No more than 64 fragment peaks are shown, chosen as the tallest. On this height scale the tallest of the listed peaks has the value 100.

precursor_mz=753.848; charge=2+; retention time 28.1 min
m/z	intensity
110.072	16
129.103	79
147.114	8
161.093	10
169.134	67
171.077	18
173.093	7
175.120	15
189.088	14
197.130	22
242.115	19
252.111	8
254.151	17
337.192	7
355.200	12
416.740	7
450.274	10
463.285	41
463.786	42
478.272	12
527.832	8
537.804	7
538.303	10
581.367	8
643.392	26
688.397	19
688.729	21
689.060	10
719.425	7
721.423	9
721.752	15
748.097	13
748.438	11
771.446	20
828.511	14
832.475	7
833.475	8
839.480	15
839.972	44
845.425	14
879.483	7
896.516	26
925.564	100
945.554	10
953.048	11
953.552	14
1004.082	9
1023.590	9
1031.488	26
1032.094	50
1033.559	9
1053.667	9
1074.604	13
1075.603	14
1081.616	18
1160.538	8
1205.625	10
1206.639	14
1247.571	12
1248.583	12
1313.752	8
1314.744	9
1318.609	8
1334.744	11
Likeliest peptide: STASEGEGYFSMIK, probability 0.90
Calculated mass: 1505.6708 Da
Source protein: Heme-binding protein A (DEACI_0294, A0A8S0W1P5)
Neutral mass: 1505.681 Da
Residues the ladder does not order: S1-T2, G6-E7, G8-F10, S11-I13
Peak assignments: y1-H2O 129.10; y9 1031.49; b3-H2O 242.12; b2-H2O 171.08; b2 189.09; y7 845.43; y11 13C 1248.58; y11 1247.57; y4 478.27; a2 161.09; y10 1160.54; y1 147.11; y12 1318.61

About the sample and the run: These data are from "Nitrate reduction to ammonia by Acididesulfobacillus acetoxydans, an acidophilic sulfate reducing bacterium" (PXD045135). Sample origin: Acididesulfobacillus acetoxydans. The sample: strain: DSM 29876; material: cells; medium: anoxic basal medium with glycerol and yeast extract; time: mid-exponential phase; treatment: sulfate as electron acceptor (20 mM sulfate). Digestion enzyme: trypsin. Which instrument and fragmentation? Orbitrap Exploris 480 and HCD.